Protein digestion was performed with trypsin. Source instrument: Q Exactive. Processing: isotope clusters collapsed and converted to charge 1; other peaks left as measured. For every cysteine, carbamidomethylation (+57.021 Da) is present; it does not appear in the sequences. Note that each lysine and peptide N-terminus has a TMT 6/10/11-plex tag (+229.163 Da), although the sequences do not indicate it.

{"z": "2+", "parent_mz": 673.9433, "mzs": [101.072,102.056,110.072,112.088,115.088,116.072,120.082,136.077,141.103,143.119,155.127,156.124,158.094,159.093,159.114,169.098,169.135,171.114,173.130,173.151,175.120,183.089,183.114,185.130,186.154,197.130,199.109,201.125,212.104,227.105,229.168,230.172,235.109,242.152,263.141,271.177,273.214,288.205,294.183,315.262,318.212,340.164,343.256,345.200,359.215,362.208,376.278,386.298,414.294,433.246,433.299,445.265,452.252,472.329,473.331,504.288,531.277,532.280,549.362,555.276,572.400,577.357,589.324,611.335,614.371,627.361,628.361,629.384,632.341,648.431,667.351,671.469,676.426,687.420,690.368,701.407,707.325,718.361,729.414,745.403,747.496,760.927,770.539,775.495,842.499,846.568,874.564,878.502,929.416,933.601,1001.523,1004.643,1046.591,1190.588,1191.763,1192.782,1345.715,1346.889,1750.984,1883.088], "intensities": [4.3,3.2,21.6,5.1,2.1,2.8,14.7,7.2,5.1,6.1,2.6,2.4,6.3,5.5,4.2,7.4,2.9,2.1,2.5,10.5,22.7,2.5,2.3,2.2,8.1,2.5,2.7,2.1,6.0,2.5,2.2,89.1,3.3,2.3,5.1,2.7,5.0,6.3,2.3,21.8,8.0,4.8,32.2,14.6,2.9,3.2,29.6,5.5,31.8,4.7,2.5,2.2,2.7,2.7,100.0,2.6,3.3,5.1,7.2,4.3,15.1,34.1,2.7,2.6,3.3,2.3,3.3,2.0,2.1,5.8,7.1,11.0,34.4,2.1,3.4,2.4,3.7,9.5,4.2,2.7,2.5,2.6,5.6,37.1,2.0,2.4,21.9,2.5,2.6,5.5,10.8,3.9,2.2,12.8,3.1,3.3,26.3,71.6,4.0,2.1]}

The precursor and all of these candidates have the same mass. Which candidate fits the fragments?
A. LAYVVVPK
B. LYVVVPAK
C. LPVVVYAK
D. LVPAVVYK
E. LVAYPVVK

A, namely LAYVVVPK. Count the b and y ions that match: 13 for A, 3 for B, 3 for C, 3 for D and 5 for E.

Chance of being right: 99%
Fragment matches: [(473.331, "y2"), (230.172, "tag ion"), (1346.889, "p"), (775.495, "b5"), (676.426, "b4"), (577.357, "b3"), (343.256, "b1"), (414.294, "b2"), (376.278, "y1"), (874.564, "b6"), (315.262, "a1"), (572.400, "y3"), (671.469, "y4"), (136.077, "Imm-Y"), (549.362, "a3"), (648.431, "a4"), (770.539, "y5"), (386.298, "a2"), (933.601, "y6"), (263.141, "int YV"), (433.246, "int AYVV"), (1004.643, "y7"), (235.109, "int AY"), (362.208, "int YVV"), (169.135, "int VP-CO"), (747.496, "a5"), (197.130, "int VP"), (846.568, "a6")]